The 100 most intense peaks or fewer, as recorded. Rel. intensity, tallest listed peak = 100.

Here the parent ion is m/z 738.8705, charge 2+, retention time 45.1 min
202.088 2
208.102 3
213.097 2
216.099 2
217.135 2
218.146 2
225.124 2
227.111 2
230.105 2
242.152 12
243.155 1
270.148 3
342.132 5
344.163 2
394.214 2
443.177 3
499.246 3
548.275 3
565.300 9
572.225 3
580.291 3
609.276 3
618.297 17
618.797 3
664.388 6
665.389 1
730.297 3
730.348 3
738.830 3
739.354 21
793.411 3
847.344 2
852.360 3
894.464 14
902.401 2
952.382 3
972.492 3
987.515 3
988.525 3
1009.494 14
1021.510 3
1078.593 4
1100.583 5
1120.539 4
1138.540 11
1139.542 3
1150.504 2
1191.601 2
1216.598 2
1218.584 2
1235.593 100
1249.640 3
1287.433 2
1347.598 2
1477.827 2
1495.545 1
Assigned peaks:
565.30  y5
664.39  y6
793.41  y7
894.46  y8
1009.49  y9
1138.54  y10
1235.59  y11
618.30  y11(2+)
242.15  b2
548.28  y5-NH3
1120.54  y10-H2O
1218.58  y11-NH3
225.12  b2-NH3
730.35  precursor-NH3(2+)
443.18  internal PEDT
243.16  b2 isotope
618.80  y11(2+) isotope
665.39  y6 isotope
1139.54  y10 isotope
What it could be:
1. IQPEDTEVAGYVR (prob. 99%)
Modifications: none | Calculated monoisotopic mass: 1475.7256 Da | Mass error: +0.6 ppm | Bonds covered: 7 of 12 | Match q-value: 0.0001 | From protein: Probable serine carboxypeptidase CPVL (cpvl, A0A8C7LQ91) | Location: 427-439 | Protein's organism: Oncorhynchus mykiss | Neutral mass: 1475.726 Da

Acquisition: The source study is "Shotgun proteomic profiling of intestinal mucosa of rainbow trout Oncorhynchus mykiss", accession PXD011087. Origin (species): Oncorhynchus mykiss. Sample details: material: posterior intestinal mucosa; treatment: mock exposure (sterile tryptic soya broth); time: 3 days post exposure; extract: FASP tryptic digest. Cleavage enzyme: trypsin. Analysis was carried out on TripleTOF 5600.